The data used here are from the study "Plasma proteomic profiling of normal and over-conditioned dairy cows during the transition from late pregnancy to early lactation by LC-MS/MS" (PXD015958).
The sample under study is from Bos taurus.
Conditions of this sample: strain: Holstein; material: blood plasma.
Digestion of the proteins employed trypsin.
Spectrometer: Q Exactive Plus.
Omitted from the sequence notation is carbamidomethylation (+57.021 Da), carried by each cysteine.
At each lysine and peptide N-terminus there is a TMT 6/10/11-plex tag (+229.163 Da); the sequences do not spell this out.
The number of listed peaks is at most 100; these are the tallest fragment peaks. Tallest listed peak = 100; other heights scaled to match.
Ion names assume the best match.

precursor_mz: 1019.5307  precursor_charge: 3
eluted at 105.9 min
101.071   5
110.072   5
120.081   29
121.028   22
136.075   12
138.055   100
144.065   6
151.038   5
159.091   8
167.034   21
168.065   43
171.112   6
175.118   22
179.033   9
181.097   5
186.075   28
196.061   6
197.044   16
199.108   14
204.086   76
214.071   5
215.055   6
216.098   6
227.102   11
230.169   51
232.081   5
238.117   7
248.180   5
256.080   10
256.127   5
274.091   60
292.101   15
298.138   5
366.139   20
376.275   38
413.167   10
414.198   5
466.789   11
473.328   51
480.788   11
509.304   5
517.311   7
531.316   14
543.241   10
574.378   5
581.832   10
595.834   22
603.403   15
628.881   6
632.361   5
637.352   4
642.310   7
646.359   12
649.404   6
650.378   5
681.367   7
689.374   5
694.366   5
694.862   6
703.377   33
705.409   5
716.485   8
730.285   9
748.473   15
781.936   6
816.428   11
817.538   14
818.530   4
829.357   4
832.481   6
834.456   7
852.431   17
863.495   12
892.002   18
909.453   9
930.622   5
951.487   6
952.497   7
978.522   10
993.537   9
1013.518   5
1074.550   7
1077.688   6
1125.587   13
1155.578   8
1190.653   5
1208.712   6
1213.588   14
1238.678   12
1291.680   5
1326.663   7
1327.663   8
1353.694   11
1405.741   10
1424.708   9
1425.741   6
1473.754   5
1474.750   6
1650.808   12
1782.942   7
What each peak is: y1 = 175.118, y5 = 649.404, y6 = 748.473, y7 = 863.495, y8 = 978.522, y9 = 1125.587, y10 = 1238.678, y11 = 1353.694, y14 = 1650.808, b5^2+ = 480.788, b6^2+ = 531.316, b7 = 1190.653, b7^2+ = 595.834, b8^2+ = 646.359, b9 = 1405.741, b9^2+ = 703.377, b11^2+ = 816.428, b13^2+ = 909.453, b8-H2O^2+ = 637.352, b9-H2O^2+ = 694.366, b9-NH3^2+ = 694.862, precursor-NH3^3+ = 1013.518, internal PEA = 298.138, internal PEAD = 413.167, imm. Q = 101.071, imm. F = 120.081, intact tag = 230.169
Candidate: KGMGQTETNPEADLFDDVITFIR as its M+1 isotope
Posterior probability: 0.90
PTMs: only the fixed ones | Chemical formula: C129[13C]8H217N31[15N]2O43S | Backbone bonds with an ion: 14 of 22 | Precursor neutral mass: 3055.570 Da (M+1 peak) | Stretches of unproven order: K1-Q5, P10-E11, I19-I22